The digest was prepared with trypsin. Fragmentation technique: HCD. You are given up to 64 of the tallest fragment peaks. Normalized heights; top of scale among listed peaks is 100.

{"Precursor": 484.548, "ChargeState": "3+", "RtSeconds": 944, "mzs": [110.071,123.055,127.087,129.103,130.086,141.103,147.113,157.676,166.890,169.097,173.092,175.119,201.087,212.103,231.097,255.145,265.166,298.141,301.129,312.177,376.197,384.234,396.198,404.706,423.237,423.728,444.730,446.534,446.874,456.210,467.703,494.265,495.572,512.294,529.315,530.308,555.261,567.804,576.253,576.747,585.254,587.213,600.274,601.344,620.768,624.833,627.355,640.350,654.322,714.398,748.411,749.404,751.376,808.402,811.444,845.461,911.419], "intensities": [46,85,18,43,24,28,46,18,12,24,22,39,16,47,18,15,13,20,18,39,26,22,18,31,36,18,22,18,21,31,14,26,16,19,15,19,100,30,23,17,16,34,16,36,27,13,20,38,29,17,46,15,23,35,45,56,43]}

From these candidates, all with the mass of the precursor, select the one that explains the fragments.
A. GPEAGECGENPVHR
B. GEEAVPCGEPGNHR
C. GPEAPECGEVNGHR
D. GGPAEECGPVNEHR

Option: D; peptide: GGPAEECGPVNEHR. Matched b and y ions per candidate: 8 for A, 2 for B, 2 for C and 13 for D.

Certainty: 0.99
Peak annotations: 110.071 is imm H | 175.119 is y1 | 212.103 is b3 | 298.141 is int. PAE | 312.177 is y2 | 376.197 is y6++ | 396.198 is y7-NH3++ | 404.706 is y7++ | 446.534 is y12+++ | 456.210 is y8++ | 555.261 is y4 | 576.253 is y10-H2O++ | 576.747 is y10-NH3++ | 585.254 is y10++ | 587.213 is int. PAEECG | 620.768 is y11++ | 654.322 is y5 | 751.376 is y6 | 808.402 is y7 | 911.419 is y8